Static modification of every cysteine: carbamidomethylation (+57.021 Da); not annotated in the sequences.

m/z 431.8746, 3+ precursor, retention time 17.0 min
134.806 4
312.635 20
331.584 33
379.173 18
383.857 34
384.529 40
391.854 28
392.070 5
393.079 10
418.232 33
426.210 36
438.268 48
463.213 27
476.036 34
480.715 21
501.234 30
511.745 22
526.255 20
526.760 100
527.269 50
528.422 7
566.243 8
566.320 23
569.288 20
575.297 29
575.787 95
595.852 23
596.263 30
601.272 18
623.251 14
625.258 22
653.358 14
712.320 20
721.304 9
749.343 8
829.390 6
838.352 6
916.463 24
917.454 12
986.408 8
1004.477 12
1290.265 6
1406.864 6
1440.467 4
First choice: GSPHFDSQYKK
Chance of being right: 95%
Modified residues: none
Elemental formula: C58H84N16O18
Monoisotopic mass: 1292.6149 Da
Mass error: -10.0 ppm
Share of listed intensity explained: 31%
Backbone bonds with an ion: 6 of 10
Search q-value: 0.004
From protein: Vitamin B12 import ATP-binding protein BtuD (NEF87_002720, A0ABY6HSE9)
Location: 433-443
Measured neutral mass: 1292.602 Da
Fragment ions:
438.268,y(3)
566.320,y(4)
653.358,y(5)
526.760,y(8)(2+)
575.297,y(9)(2+)
383.857,y(9)(3+)
379.173,b(4)
623.251,b(6)-H2O
838.352,b(8)-H2O
426.210,precursor-NH3(3+)

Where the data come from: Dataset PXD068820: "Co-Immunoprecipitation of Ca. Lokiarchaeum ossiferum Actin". Sample: Candidatus Lokiarchaeum ossiferum. Sample details: material: formaldehyde-crosslinked cell lysate; treatment: anti-Lokiactin antibody pull-down; extract: immunoprecipitation, on-bead digest. For digestion, trypsin was used. Spectra from timsTOF HT.